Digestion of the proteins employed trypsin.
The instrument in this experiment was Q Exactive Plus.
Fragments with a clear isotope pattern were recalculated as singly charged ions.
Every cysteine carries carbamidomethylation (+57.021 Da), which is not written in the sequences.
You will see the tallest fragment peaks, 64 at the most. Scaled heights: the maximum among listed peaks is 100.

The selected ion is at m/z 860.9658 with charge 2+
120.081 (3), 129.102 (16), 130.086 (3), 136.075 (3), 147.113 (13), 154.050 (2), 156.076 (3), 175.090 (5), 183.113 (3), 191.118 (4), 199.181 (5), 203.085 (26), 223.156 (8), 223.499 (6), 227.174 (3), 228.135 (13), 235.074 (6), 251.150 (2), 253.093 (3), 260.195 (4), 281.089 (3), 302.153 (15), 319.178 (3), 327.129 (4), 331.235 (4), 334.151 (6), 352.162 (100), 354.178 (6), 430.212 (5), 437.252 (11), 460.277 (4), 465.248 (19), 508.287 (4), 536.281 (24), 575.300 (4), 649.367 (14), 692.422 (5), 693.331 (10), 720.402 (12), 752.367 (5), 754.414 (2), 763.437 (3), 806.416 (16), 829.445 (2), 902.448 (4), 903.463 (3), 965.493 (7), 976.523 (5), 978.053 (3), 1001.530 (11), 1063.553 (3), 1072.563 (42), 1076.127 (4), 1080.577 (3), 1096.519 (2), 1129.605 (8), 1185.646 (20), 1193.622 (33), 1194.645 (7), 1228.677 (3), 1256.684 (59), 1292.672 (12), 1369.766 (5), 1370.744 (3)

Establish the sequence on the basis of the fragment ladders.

Converting the precursor at m/z 860.9658 (2+) to neutral mass gives 1719.917 Da.

Stepping through the y ions from the C-terminus, beginning from water plus a proton (19.018):
y1 147.113: +128.095 = K
y2 260.195: +113.082 = L/I
y3 331.235: +71.040 = A
y4 460.277: +129.042 = E
y5 575.300: +115.023 = D
y(n) 902.448: +327.148 = an unread stretch
y(n) 1001.530: +99.082 = V
y(n) 1072.563: +71.033 = A
y(n) 1185.646: +113.083 = L/I
y(n) 1256.684: +71.038 = A
y(n) 1369.766: +113.082 = L/I
Taking the last y ion from MH+ leaves 351.16 = an unread stretch

Stepping through the b ions from the N-terminus, beginning from a proton (1.007):
b(n) 352.162: +351.155 = an unread stretch
b(n) 465.248: +113.086 = L/I
b(n) 536.281: +71.033 = A
b(n) 649.367: +113.086 = L/I
b(n) 720.402: +71.035 = A

The steps fix [gap 351.155]LALAV[gap 327.148]DEALK, where a mass stands for residues that they leave open. Each L may be isoleucine.

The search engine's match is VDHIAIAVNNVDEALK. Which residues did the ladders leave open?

VDH weighs 351.154, for the gap of 351.155.
NNV weighs 327.154, for the gap of 327.148.
Calculated mass 1719.916 Da; observed 1719.917 Da.

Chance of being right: 0.99
Fragment ions: y1-H2O = 129.102 | y1-NH3 = 130.086 | y1 = 147.113 | internal HI-CO = 223.156 | internal HI = 251.150 | internal DH = 253.093 | y2 = 260.195 | y3 = 331.235 | b3-H2O = 334.151 | b3 = 352.162 | a4 = 437.252 | y4 = 460.277 | b4 = 465.248 | a5 = 508.287 | b5 = 536.281 | y5 = 575.300 | b6 = 649.367 | b7 = 720.402 | y8 = 902.448 | y9 = 1001.530 | y10 = 1072.563 | b11-NH3 = 1129.605 | y11 = 1185.646 | y12 = 1256.684 | y13 = 1369.766